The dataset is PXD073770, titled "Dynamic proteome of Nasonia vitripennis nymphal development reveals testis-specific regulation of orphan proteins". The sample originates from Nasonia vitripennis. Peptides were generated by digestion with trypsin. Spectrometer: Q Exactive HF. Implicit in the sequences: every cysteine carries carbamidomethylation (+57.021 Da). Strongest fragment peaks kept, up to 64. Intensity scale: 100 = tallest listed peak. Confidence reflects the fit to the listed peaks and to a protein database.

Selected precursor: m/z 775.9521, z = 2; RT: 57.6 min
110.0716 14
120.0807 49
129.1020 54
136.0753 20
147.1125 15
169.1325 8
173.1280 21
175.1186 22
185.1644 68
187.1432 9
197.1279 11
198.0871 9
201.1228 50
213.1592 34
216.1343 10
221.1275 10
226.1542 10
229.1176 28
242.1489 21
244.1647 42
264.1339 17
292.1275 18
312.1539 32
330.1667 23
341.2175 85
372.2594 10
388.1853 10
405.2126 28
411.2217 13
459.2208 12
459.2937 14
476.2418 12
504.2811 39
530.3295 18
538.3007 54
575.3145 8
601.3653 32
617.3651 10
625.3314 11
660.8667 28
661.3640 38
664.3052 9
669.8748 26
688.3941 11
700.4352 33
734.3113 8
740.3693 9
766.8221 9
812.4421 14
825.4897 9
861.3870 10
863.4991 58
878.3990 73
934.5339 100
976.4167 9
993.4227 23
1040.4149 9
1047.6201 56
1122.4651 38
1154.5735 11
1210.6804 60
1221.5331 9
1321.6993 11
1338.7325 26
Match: VIQYLAYVAASKPK
Estimated confidence: 99%
Precursor mass error: +1.8 ppm; Precursor neutral mass: 1549.890 Da
Peak labels:
129.1020  y1-H2O
136.0753  immonium Y
147.1125  y1
185.1644  a2
213.1592  b2
216.1343  SK internal
226.1542  y2-H2O
242.1489  IQ internal
244.1647  y2
264.1339  QY-CO internal
292.1275  QY internal
341.2175  b3
372.2594  y3
405.2126  IQY internal
459.2937  y4
504.2811  b4
530.3295  y5
601.3653  y6
617.3651  b5
660.8667  y12-H2O++
661.3640  y12-NH3++
669.8748  y12++
700.4352  y7
863.4991  y8
934.5339  y9
1047.6201  y10
1210.6804  y11
1338.7325  y12